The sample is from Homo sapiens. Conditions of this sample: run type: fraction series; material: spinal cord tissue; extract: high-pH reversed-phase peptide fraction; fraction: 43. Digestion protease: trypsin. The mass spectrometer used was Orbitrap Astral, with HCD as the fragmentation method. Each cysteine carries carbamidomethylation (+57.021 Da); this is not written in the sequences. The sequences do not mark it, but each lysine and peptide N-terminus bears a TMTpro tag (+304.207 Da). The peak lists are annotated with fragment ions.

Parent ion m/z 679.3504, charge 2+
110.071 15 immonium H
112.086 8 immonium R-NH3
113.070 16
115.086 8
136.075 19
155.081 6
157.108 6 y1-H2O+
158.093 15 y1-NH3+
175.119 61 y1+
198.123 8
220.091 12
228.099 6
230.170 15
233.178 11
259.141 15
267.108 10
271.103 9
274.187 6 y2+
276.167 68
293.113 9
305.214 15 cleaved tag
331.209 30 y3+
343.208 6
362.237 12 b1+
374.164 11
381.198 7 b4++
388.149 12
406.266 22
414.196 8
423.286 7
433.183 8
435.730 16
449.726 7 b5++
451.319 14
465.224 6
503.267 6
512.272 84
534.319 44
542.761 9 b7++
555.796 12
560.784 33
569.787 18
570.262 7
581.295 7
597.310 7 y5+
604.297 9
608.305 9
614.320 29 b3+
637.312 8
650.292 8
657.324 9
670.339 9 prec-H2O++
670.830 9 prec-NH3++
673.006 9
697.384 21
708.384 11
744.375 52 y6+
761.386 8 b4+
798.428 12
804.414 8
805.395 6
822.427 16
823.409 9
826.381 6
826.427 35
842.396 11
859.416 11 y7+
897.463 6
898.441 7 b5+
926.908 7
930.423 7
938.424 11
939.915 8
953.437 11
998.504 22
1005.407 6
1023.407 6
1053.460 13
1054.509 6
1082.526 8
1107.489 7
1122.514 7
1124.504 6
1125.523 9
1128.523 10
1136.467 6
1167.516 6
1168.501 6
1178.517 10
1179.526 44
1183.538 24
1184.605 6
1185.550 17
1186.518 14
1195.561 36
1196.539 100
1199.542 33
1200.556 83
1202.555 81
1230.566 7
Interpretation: GHDFHEGVR - 0.99
Mods: only the fixed ones
Calculated monoisotopic mass: 1356.6859 Da
Precursor error: +0.2 ppm
Intensity explained: 19%
Bond coverage: 8 of 8
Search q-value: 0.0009
Taxon: Homo sapiens
Residues the ladder does not order: none